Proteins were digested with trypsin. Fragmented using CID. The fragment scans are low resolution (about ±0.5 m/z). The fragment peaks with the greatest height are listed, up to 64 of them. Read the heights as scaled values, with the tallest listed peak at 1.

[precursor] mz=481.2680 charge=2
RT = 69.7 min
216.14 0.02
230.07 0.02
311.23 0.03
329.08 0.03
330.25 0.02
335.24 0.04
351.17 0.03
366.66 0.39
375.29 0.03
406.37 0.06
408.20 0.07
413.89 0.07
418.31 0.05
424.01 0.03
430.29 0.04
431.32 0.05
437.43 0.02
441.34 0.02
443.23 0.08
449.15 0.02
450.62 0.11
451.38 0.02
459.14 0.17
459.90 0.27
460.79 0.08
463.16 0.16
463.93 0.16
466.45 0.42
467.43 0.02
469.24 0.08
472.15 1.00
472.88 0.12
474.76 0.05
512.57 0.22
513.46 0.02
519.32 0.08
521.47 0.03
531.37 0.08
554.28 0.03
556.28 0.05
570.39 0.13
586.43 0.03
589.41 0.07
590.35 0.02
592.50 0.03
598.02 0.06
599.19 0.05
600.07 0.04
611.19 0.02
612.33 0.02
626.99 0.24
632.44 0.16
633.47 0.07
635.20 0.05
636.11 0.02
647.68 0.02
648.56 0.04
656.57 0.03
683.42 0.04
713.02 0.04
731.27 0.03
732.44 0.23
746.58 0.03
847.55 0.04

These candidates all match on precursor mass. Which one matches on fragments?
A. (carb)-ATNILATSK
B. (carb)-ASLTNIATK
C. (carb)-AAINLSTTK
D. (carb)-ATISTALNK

A. Matches (b and y ions) = 12 for A, 3 for B, 2 for C and 6 for D.

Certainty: high
Identified fragments: {"y3": 335.24, "b4": 443.23, "precursor-H2O^2+": 472.15, "y5": 519.32, "b5": 556.28, "y6": 632.44, "y6 iso1": 633.47, "y8": 847.55}